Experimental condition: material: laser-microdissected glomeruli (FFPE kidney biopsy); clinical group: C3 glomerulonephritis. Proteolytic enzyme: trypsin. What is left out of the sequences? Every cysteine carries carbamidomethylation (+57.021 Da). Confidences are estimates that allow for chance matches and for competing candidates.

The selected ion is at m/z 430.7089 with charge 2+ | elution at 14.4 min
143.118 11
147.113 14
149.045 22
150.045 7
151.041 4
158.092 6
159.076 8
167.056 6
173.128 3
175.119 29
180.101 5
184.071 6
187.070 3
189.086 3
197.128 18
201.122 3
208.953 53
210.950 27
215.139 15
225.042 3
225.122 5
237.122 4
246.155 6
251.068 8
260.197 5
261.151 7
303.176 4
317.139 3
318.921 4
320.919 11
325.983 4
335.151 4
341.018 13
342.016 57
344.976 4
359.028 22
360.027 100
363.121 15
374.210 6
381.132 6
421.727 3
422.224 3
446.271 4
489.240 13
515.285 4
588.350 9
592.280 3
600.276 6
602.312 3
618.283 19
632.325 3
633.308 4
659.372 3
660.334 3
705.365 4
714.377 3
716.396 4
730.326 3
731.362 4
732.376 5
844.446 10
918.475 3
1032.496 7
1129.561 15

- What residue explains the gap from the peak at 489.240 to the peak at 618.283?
  That is a gap of 129.043, so it matches glutamate (E) (residue mass 129.043).

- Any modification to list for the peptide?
  No, there is none to report.

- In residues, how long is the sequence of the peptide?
  Its length is 7 residues.

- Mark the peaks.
  y1+ +R = 175.12, y2+ +A = 246.16, y3+ +Q = 374.21, y4+ +D = 489.24, y5+ +E = 618.28, y6+ +L = 731.36, y1-NH3+ = 158.09, y5-H2O+ = 600.28, b2-H2O+ = 225.12, a2+ = 215.14

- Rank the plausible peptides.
  1. ELEDQAR (near certain, 99%)

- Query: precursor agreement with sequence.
  The mass error is -0.4 ppm, as the calculated m/z is 430.7091.

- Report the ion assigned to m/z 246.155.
  m/z 246.155 is y2+: the last 2 residues (AR), charge 1+.